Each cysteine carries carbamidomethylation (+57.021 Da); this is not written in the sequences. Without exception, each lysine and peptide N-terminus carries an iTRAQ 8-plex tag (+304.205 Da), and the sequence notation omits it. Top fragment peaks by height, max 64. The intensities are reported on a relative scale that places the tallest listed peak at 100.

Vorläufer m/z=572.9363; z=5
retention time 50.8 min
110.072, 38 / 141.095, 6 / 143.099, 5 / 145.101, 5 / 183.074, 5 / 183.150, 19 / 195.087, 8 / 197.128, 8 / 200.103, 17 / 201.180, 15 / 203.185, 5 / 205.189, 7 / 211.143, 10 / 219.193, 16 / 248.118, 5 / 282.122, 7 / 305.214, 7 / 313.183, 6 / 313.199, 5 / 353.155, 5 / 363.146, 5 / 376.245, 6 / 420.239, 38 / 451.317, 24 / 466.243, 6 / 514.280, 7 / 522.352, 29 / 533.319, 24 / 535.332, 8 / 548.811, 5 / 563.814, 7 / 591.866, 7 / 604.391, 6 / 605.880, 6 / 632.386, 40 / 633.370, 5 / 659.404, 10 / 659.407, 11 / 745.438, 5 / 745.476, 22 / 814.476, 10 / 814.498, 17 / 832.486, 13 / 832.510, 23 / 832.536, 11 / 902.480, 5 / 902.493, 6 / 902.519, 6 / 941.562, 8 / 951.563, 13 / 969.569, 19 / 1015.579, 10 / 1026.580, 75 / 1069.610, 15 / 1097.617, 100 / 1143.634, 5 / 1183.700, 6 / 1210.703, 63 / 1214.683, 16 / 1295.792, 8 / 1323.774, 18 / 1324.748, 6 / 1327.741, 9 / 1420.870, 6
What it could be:
#1 DLVLSHGALLPLLAQLNEHAK (50%)
#2 DLVLSHGALIPLLAQLNEHAK (50%)
Neutral mass: 2859.645 Da
Peak identities, assuming the first: imm. H = 110.072 | internal LP-CO = 183.150 | internal HG = 195.087 | internal AQ = 200.103 | internal LP = 211.143 | internal LAQ = 313.183 | internal SHGA = 353.155 | b1+ = 420.239 | y1+ = 451.317 | y2+ = 522.352 | b2+ = 533.319 | y7-NH3++ = 563.814 | a3+ = 604.391 | b3+ = 632.386 | y3+ = 659.407 | b4+ = 745.476 | y20+++ = 814.498 | b5+ = 832.510 | y5+ = 902.493 | a6+ = 941.562 | b6-H2O+ = 951.563 | b6+ = 969.569 | y6+ = 1015.579 | b7+ = 1026.580 | b8+ = 1097.617 | y7+ = 1143.634 | b9+ = 1210.703 | y8+ = 1214.683 | a10+ = 1295.792 | b10+ = 1323.774 | y9+ = 1327.741 | b11+ = 1420.870

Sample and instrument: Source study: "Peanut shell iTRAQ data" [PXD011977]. In terms of species, the sample is from Arachis hypogaea. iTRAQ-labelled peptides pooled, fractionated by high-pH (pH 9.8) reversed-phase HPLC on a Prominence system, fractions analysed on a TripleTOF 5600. For digestion, trypsin was used. Measurements were performed with TripleTOF 5600 as the instrument.